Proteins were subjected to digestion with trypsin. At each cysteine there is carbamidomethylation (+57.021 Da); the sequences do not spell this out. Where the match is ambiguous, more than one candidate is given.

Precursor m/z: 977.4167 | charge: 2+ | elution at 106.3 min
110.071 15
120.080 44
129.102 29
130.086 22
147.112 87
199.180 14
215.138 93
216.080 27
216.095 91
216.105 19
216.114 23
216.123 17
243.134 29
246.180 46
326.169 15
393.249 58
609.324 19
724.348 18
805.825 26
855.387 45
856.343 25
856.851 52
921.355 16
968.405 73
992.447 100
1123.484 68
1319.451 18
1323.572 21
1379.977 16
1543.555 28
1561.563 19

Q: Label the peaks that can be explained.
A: y1 (147.112), y2 (246.180), y3 (393.249), y5 (609.324), y6 (724.348), y7 (855.387), y8 (992.447), y9 (1123.484), y11 (1323.572), y14^2+ (805.825), y15^2+ (856.343), b2 (243.134), b14 (1561.563), y1-H2O (129.102), y1-NH3 (130.086), b3-H2O (326.169), b14-H2O (1543.555), a2 (215.138), precursor-H2O^2+ (968.405), Imm-H (110.071), Imm-F (120.080)

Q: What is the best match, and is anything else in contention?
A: ELTGDDEAMHMDTDFVK
Assignment confidence: confident, 99%

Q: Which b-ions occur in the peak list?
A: b2 and b14.

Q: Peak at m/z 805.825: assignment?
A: The peak at m/z 805.825 is the ion y14^2+, which here means the last 14 residues (GDDEAMHMDTDFVK), charge 2+.

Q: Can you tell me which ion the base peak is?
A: Assignment for m/z 992.447: y8, i.e. the last 8 residues (HMDTDFVK), charge 1+.

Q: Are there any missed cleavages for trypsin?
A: No site was missed.